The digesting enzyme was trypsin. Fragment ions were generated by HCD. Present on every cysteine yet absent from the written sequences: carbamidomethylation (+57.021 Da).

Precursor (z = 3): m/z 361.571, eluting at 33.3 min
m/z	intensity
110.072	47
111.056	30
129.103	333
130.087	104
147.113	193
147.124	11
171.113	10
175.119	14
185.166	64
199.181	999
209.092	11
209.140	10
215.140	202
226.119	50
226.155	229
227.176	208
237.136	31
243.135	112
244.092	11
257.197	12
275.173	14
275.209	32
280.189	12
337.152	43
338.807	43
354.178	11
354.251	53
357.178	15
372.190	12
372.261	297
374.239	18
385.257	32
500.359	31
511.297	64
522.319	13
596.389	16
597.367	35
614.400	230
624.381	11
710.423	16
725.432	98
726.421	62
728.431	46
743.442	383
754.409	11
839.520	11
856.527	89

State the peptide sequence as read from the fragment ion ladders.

Given a precursor m/z of 361.571 and a charge of 3+, the neutral mass equals 1081.691 Da.

y series read C-terminus first; origin at water plus a proton (19.018):
y1 147.113: +128.095 = K
y2 275.209: +128.096 = K
y3 372.261: +97.052 = P
y4 500.359: +128.098 = K
y5 614.400: +114.041 = N
y6 743.442: +129.042 = E
y7 856.527: +113.085 = L/I
Going from the last y ion to the whole peptide (MH+): 226.17 = a mass that would fit L/I + L/I

Result: {226.17}LENKPKK, incomplete where a mass is shown. L stands for leucine or isoleucine, which have the same mass.

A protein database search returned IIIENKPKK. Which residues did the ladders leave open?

II accounts for the 226.17 gap (calc. 226.168).
Whole peptide: calculated 1081.686 Da, measured 1081.691.

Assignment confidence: very high, 99%
Assignments: y1-18 (129.103), y1-17 (130.087), y1 (147.113), a2 (199.181), internal IE-28 (215.140), internal KP (226.155), b2 (227.176), internal IE (243.135), internal EN (244.092), y2-18 (257.197), y2 (275.209), internal ENK-18 (354.178), y3-18 (354.251), internal IEN (357.178), internal ENK (372.190), y3 (372.261), y4 (500.359), y5 (614.400), y6-18 (725.432), y6-17 (726.421), y6 (743.442), y7 (856.527)